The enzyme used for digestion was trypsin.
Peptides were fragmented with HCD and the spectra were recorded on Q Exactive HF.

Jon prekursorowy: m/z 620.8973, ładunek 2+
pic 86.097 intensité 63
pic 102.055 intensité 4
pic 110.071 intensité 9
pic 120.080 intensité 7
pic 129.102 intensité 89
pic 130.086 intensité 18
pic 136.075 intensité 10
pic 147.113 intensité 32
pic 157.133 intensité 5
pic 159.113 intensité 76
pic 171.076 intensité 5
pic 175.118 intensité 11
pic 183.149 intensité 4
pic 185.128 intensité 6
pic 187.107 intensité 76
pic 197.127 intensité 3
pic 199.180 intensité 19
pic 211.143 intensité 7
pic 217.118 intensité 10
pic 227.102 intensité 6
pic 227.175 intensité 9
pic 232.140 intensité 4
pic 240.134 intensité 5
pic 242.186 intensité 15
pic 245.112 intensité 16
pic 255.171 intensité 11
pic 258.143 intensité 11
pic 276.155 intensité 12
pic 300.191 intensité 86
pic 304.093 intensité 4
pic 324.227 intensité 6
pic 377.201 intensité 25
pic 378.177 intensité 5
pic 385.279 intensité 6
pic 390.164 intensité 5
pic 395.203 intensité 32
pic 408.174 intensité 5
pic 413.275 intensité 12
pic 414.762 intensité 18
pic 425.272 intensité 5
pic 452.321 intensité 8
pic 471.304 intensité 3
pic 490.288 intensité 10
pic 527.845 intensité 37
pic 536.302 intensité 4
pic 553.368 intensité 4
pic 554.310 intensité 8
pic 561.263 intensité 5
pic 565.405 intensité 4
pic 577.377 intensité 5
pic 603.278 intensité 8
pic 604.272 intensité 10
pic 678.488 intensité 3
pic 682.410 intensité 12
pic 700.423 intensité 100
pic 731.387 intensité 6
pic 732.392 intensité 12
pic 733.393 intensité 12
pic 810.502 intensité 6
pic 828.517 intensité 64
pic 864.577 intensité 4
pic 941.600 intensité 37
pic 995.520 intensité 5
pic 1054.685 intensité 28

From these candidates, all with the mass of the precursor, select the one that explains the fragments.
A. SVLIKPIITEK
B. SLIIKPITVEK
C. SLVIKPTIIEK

A, that is, SVLIKPIITEK. Matching b and y ions: 15 for A, 3 for B and 10 for C.

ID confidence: 99%
Explained peaks: 86.097 L/I immonium; 102.055 E immonium; 129.102 y1-H2O; 130.086 y1-NH3; 147.113 y1; 159.113 a2; 183.149 int(PI-CO); 187.107 b2; 199.180 int(LI-CO); 211.143 int(PI); 227.175 int(LI); 242.186 int(IK); 258.143 y2-H2O; 276.155 y2; 300.191 b3; 324.227 int(PII); 377.201 y3; 385.279 a4; 413.275 b4; 414.762 y7(2+); 425.272 int(PIIT); 452.321 int(LIKP); 471.304 y8(2+); 490.288 y4; 527.845 y9(2+); 577.377 y10(2+); 682.410 y6-H2O; 700.423 y6; 810.502 y7-H2O; 828.517 y7; 941.600 y8; 1054.685 y9